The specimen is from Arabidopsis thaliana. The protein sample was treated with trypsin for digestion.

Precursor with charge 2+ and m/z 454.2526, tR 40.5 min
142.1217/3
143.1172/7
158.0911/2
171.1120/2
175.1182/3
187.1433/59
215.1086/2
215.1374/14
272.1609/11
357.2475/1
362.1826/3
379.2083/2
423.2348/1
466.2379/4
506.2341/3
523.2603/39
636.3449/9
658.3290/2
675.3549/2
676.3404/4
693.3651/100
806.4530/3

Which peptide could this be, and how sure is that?
TLGIGSFGR
Estimated confidence: almost certain, 99%

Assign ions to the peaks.
143.1172 LG-28 internal
158.0911 y1-17
171.1120 LG internal
175.1182 y1
187.1433 a2
215.1374 b2
272.1609 b3
362.1826 y3-17
379.2083 y3
466.2379 y4
506.2341 y5-17
523.2603 y5
636.3449 y6
675.3549 y7-18
676.3404 y7-17
693.3651 y7
806.4530 y8